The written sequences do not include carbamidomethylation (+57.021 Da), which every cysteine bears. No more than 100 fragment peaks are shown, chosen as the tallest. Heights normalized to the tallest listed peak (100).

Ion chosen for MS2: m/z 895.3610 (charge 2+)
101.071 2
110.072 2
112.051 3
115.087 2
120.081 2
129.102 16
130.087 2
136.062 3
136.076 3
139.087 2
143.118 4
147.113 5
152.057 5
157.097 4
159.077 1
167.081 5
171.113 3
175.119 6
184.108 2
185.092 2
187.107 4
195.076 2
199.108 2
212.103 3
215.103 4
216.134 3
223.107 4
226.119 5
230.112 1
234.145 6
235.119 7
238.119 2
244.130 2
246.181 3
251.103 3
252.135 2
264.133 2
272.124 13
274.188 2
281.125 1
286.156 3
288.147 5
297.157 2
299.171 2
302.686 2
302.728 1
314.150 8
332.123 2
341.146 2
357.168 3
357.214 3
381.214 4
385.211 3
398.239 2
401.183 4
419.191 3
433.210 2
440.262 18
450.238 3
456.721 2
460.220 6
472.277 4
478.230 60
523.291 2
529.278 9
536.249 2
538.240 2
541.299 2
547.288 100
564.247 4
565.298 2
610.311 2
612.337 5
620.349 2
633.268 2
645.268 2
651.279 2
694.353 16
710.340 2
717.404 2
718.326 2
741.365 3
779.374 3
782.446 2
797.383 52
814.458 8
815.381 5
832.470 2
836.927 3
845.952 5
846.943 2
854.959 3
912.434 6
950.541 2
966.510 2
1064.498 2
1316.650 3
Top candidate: T(+79.97)TGFALVYDS(+79.97)PEAMK (confidence 60%); TT(+79.97)GFALVYDS(+79.97)PEAMK (confidence 30%)
Protein: 40S ribosomal protein S24 (NCU07182, Q1K5V9)
Protein positions: 72-86
Measured neutral mass: 1788.707 Da
Ions assigned, assuming the first: y1 +K = 147.11, y4 +EAM = 478.23, y1-H2O = 129.10, y1-NH3 = 130.09, b2-H3PO4 = 185.09, b5-H3PO4 = 460.22, imm(F) = 120.08, imm(Y) = 136.08

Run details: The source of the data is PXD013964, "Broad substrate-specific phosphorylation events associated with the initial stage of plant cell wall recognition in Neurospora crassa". Source organism: Neurospora crassa. Recorded for this sample: strain: FGSC 2489; genotype: wild type; medium: Vogel's salts, pre-grown on 2% sucrose; treatment: cellobiose; dose: 0.5%; time: 2 minute; extract: IMAC phosphopeptide enrichment. Proteolytic enzyme: trypsin. Note that the instrument was Q Exactive.